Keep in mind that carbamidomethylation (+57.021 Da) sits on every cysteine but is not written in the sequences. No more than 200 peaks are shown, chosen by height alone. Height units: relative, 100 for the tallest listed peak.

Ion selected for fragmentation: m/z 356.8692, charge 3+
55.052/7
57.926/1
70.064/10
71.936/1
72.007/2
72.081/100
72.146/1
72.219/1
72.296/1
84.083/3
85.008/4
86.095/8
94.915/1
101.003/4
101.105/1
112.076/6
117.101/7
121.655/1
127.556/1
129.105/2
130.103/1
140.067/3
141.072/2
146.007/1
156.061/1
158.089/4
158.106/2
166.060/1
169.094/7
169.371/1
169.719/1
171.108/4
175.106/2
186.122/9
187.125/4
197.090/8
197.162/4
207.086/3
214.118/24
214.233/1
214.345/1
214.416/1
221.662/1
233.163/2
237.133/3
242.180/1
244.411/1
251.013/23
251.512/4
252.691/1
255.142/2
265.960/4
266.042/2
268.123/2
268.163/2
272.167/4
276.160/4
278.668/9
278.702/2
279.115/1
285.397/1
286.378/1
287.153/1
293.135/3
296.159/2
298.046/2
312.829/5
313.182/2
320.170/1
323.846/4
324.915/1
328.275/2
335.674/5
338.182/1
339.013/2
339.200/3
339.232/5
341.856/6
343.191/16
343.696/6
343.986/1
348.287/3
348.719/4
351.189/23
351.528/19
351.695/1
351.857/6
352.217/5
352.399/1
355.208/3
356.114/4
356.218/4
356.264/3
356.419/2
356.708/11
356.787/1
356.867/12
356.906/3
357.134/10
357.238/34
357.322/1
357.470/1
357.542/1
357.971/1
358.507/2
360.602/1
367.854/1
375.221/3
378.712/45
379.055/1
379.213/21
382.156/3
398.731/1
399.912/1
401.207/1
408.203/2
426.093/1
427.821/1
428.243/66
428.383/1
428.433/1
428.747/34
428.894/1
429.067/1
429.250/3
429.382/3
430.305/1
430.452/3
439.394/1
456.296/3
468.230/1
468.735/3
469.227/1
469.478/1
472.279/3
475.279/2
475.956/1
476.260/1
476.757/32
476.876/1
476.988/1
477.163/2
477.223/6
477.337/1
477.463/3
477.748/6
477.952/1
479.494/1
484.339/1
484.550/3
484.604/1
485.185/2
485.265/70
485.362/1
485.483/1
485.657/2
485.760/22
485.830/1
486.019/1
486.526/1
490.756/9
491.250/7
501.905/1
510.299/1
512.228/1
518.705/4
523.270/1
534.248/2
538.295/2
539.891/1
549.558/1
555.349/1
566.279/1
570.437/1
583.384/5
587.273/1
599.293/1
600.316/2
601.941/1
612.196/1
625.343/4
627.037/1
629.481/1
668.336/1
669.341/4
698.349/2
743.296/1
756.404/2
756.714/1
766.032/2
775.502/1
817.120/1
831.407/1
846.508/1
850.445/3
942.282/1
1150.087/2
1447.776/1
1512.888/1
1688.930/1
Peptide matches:
- VNVAEQRPR (99%)
Mods: none
Molecular formula: C44H77N17O14
Calculated mass: 1067.5836 Da
Precursor error: +2.0 ppm
Intensity explained: 52%
Cleavages seen: 6 of 8
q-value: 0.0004
Neutral mass: 1067.586 Da
Stretches of unproven order: Q6-R7, P8-R9
Fragment matches: 72.081 (imm. V); 485.265 (y8++); 428.243 (y7++); 378.712 (y6++); 428.747 (y7++ 13C); 476.757 (y8-NH3++); 214.118 (b2); 351.189 (precursor-NH3+++); 379.213 (y6++ 13C); 343.191 (y5++); 356.867 (precursor+++); 70.064 (imm. P); 278.668 (y4++); 186.122 (a2); 197.090 (b2-NH3); 343.696 (y5++ 13C); 272.167 (y2); 323.846 (y8+++); 429.250 (y7++ 13C2); 313.182 (b3); 255.142 (y2-NH3); 296.159 (b3-NH3); 756.404 (y6); 476.260 (y8-H2O++); 668.336 (y5-NH3)

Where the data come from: In terms of species, the sample is from Morus alba. Conditions of this sample: material: suspension culture cells; extract: total protein, phenol extraction, tryptic digest. Proteins were cut into peptides with trypsin. MS/MS on 6550 iFunnel Q-TOF LC/MS, fragmentation by CID.